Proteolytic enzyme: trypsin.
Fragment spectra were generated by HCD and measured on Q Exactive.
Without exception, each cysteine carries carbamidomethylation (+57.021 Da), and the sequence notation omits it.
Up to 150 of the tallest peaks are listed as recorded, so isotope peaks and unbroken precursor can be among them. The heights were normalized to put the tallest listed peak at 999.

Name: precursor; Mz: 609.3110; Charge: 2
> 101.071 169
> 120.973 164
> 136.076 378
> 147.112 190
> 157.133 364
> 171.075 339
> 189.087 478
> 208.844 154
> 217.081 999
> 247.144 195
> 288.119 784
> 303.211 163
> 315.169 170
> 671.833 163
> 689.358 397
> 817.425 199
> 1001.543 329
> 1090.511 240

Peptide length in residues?
10 residues in total.

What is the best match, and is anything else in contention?
SEAIQWENIK (near certain, 99%)

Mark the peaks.
147.112 is y1 | 689.358 is y5 | 817.425 is y6 | 1001.543 is y8 | 217.081 is b2 | 288.119 is b3 | 189.087 is a2 | 101.071 is immonium Q

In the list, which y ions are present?
y1, y5, y6 and y8.

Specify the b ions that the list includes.
b2 and b3.

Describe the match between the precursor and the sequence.
That is an error of -1.1 ppm, since the calculated m/z is 609.3117.